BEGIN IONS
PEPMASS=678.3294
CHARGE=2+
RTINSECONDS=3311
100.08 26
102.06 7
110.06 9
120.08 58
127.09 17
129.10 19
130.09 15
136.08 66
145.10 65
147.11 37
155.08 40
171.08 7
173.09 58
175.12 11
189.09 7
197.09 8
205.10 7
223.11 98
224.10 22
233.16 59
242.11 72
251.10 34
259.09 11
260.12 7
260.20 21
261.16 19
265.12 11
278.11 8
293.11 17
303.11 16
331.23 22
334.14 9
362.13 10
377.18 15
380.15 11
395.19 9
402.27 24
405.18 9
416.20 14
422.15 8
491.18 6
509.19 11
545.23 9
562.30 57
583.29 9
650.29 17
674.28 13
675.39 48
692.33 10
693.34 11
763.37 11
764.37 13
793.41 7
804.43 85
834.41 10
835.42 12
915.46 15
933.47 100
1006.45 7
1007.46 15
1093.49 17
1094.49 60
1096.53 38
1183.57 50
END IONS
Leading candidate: ATSYEEIC[+57.0215]AAIK
How sure: 99%
Mods: carbamidomethylation on C8 | Calculated monoisotopic mass: 1354.6439 Da | Matched intensity: 69% | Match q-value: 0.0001 | Protein match: Glyceraldehyde-3-phosphate dehydrogenase (GAP, D7FSU9) | Residues: 294-305 | Organism: Ectocarpus siliculosus | Measured neutral mass: 1354.644 Da | Order not shown by the fragments: A1-T2
Labelled peaks: 147.11 = y1 | 260.20 = y2 | 331.23 = y3 | 402.27 = y4 | 562.30 = y5 | 675.39 = y6 | 804.43 = y7 | 933.47 = y8 | 1096.53 = y9 | 1183.57 = y10 | 173.09 = b2 | 260.12 = b3 | 129.10 = y1-H2O | 130.09 = y1-NH3 | 915.46 = y8-H2O | 583.29 = y10-H2O++ | 155.08 = b2-H2O | 242.11 = b3-H2O | 405.18 = b4-H2O | 145.10 = a2 | 171.08 = internal-TS-H2O | 189.09 = internal-TS | 223.11 = internal-SY-CO | 251.10 = internal-SY | 259.09 = internal-EE | 265.12 = internal-YE-CO | 293.11 = internal-YE | 303.11 = internal-C[+57.0215]AA | 362.13 = internal-SYE-H2O | 380.15 = internal-SYE | 416.20 = internal-IC[+57.0215]AA | 422.15 = internal-YEE | 509.19 = internal-SYEE | 102.06 = immonium E | 136.08 = immonium Y

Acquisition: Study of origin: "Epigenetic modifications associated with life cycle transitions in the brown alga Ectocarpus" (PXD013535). The sample analysed here came from Ectocarpus siliculosus. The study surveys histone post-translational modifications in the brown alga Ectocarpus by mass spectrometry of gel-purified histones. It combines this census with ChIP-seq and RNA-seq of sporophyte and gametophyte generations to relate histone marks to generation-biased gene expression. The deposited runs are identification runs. Peptides were generated by digestion with trypsin. Fragmentation: HCD; instrument: Q Exactive HF-X.